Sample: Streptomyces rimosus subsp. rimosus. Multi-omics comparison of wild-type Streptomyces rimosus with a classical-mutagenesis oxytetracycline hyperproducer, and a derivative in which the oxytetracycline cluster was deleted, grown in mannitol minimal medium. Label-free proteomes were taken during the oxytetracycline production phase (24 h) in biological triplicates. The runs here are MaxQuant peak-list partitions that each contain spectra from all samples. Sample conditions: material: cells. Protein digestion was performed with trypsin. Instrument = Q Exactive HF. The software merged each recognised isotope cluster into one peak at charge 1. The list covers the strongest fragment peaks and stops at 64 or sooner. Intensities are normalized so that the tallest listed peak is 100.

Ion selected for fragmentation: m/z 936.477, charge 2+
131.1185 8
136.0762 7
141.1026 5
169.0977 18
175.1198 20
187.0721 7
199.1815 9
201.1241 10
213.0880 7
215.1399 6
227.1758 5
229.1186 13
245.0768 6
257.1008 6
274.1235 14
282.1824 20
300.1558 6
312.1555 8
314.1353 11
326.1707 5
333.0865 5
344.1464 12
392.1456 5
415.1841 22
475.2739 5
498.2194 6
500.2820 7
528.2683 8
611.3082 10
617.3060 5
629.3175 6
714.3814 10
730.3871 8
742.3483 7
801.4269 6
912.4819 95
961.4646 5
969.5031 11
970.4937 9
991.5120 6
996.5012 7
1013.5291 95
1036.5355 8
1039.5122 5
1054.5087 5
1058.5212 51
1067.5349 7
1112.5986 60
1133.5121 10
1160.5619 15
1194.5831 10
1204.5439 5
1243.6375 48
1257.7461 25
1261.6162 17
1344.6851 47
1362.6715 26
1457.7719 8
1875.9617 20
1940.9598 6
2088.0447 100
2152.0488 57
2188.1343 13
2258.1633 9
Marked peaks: y1 (175.1198); y6 (714.3814); y8 (912.4819); y9 (1013.5291); y10 (1112.5986); y11 (1243.6375); y12 (1344.6851); y13 (1457.7719); b2 (187.0721); b3 (300.1558); b4 (415.1841); b5 (528.2683); b6 (629.3175); y9-NH3 (996.5012); b6-H2O (611.3082); b7-H2O (742.3483); b10-H2O (1039.5122); internal VT (201.1241); internal LT (215.1399); internal DL (229.1186); internal DLD (344.1464)
Matches:
- ADLDLTMVTPTPEELAR: 0.99
Modifications: none | Elemental formula: C80H134N20O29S | Explained intensity: 46% | Bond coverage: 10 of 16 | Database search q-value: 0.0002 | Organism: Streptomyces rimosus | Observed mass: 1870.939 Da